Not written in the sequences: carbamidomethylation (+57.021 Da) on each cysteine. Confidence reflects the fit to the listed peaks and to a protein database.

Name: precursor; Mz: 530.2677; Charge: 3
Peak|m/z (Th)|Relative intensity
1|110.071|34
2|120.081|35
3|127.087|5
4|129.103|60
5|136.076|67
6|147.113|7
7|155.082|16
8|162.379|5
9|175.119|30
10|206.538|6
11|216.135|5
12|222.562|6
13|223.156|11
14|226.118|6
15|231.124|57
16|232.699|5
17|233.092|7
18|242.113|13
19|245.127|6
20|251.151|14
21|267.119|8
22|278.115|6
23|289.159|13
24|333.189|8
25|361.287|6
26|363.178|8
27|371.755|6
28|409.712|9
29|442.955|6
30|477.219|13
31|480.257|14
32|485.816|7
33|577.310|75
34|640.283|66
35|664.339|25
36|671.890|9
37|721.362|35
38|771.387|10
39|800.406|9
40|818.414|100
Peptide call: YNDKHIPGSPFSAR 99%
PTMs: none
Formula: C71H105N21O21
Theoretical neutral mass: 1587.7794 Da
Error: +1.2 ppm
Share of listed intensity explained: 73%
Bonds covered: 8 of 13
Protein: Filamin-A isoform X1 (LOC100380643, A0A1S3LGS3)
Protein positions: 1838-1851
Precursor neutral mass: 1587.781 Da
Labelled peaks:
818.414 → y8
577.310 → y5
136.076 → immonium Y
640.283 → b5-18
120.081 → immonium F
721.362 → y7
110.071 → immonium H
175.119 → y1
664.339 → y6
155.082 → int PG
480.257 → y4
251.151 → int HI
242.113 → int PGS
289.159 → y5^2
223.156 → int HI-28
771.387 → b6
409.712 → y8^2
800.406 → y8-18
333.189 → y3
245.127 → int PF
278.115 → b2
127.087 → int PG-28

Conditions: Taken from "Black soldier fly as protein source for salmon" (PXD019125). The sample derives from Salmo salar. Experimental condition: material: skin mucus; time: 7 weeks of feeding. enzyme=trypsin. Run on Q Exactive, fragmented with HCD.